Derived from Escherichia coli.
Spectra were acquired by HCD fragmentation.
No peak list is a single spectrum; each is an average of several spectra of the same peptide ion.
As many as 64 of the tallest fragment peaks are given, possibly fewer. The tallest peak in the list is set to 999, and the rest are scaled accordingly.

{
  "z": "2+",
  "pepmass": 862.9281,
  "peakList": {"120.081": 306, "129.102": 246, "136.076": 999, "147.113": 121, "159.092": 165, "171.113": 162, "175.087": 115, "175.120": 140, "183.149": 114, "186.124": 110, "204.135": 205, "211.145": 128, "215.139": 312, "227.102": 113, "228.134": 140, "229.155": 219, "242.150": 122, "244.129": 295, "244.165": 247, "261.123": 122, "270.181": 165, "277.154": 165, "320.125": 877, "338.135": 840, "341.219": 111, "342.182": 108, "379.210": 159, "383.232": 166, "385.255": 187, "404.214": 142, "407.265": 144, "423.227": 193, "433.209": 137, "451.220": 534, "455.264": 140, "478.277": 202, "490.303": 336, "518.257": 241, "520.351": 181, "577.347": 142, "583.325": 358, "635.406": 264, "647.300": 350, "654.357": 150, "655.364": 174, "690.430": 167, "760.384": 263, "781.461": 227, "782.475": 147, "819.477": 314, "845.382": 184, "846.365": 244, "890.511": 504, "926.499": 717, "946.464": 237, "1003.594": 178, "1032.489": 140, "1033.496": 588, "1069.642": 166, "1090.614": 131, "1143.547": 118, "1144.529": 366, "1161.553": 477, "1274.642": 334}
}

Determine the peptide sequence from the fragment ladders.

Charge 2+ and m/z 862.9281 put the neutral mass of the precursor at 1723.842 Da.

The y ladder begins at 19.018 (water plus a proton) and is read from the C-terminus:
y1 147.113: +128.095 = K
y2 204.135: +57.022 = G
y4 404.214: +200.079 = a gap that may be A + E, or C + P (this step gives no order)
y5 518.257: +114.043 = N
y6 647.300: +129.043 = E
y7 760.384: +113.084 = L/I
y8 946.464: +186.080 = W
y9 1033.496: +87.032 = S
y10 1161.553: +128.057 = Q
y11 1274.642: +113.089 = L/I
Going from the last y ion to the whole peptide (MH+): 450.21 = an unresolved gap

Starting from a proton (1.007), the b series reads from the N-terminus:
b 338.135: +337.128 = an unresolved gap
b 451.220: +113.085 = L/I

What the steps support is [337.128]LLQSWLEN[200.079]GK; they leave the rest open. Each L may be isoleucine.

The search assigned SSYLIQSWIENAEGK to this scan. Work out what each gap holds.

337.128 = SSY (calculated 337.127)
200.079 = AE (calculated 200.080)
The whole peptide comes to 1723.842 Da, against 1723.842 measured.

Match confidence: very high
Peak annotations:
- y(1), 147.113
- y(2), 204.135
- y(4), 404.214
- y(5), 518.257
- y(6), 647.300
- y(7), 760.384
- y(8), 946.464
- y(9), 1033.496
- y(10), 1161.553
- y(11), 1274.642
- b(3), 338.135
- b(4), 451.220
- y(1)-H2O, 129.102
- y(2)-H2O, 186.124
- y(10)-H2O, 1143.547
- y(10)-NH3, 1144.529
- b(3)-H2O, 320.125
- b(4)-H2O, 433.209
- a(4), 423.227
- IQ internal, 242.150
- YL internal, 277.154
- immonium Y, 136.076
- immonium W, 159.092